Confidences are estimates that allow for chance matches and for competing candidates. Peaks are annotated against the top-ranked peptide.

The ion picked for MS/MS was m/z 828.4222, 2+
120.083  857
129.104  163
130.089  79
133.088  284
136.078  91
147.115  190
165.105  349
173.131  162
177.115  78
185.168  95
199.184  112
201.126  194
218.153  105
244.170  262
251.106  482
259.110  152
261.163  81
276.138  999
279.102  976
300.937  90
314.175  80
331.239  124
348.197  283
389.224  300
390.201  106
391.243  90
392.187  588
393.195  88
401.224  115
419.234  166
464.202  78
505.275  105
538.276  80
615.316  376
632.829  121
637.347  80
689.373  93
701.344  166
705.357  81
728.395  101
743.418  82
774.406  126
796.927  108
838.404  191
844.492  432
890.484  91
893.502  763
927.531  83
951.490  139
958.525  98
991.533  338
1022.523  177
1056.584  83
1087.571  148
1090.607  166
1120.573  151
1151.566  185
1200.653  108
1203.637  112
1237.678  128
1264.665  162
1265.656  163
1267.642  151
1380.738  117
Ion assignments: [(120.083, "imm. F"), (129.104, "y1-H2O"), (130.089, "y1-NH3"), (136.078, "imm. Y"), (147.115, "y1"), (244.170, "y2"), (251.106, "a2"), (279.102, "b2"), (314.175, "int(IEA)"), (391.243, "y3"), (392.187, "b3"), (505.275, "b4"), (538.276, "y4"), (632.829, "y10^2+"), (637.347, "y5-CH4SO"), (689.373, "y11^2+"), (701.344, "y5"), (705.357, "b6"), (774.406, "y6-CH4SO"), (838.404, "y6"), (951.490, "y7"), (958.525, "y8-CH4SO"), (1022.523, "y8"), (1087.571, "y9-CH4SO"), (1151.566, "y9"), (1200.653, "y10-CH4SO"), (1264.665, "y10")]
Call: DYIIEAIHYM[Oxidation]FPK, near certain
Formula: C79H114N16O21S
Share of listed intensity explained: 44%
Bond coverage: 11 of 12
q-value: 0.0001
Measured neutral mass: 1654.830 Da
Residues whose order the peaks leave open: D1-Y2
Probable second peptide in the scan: SLFAFVTFKPQNEK (2+, m/z 828.46): b2 201.126, b3 348.197, y3 390.201, b4 419.234, y5 615.316, y6 743.418, y7 890.484, y8 991.533, y9 1090.607, y10 1237.678

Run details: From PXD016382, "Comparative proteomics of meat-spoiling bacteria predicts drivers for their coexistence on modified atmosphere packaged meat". Sample conditions: material: bacterial cells; medium: meat simulation medium; time: exponential growth phase. The peptides come from proteins digested with trypsin. For these measurements the instrument was Q Exactive HF-X and fragmentation was done by HCD.